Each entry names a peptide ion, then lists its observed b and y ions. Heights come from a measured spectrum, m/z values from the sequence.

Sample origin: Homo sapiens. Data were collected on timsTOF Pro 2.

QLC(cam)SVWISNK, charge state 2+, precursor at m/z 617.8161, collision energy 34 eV
348.188:65 = y3
461.272:56 = y4
489.213:46 = b4
647.351:100 = y5
746.420:77 = y6
833.452:73 = y7
993.482:36 = y8
1106.566:34 = y9

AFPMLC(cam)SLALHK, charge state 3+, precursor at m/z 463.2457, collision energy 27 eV
219.113:96 = b2
468.293:92 = y4
581.377:61 = y5
585.312:100 = y10++
668.409:56 = y6
828.440:79 = y7
941.524:63 = y8

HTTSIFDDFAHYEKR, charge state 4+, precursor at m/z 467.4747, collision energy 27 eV
239.114:36 = b2
366.693:45 = y5++
402.212:7 = y6++
427.194:46 = b4
432.257:31 = y3
475.746:16 = y7++
533.259:37 = y8++
540.278:31 = b5
590.773:100 = y9++
595.320:22 = y4
664.307:6 = y10++
687.346:8 = b6
718.318:25 = b12++
720.849:15 = y11++
732.379:23 = y5
803.416:24 = y6
950.484:25 = y7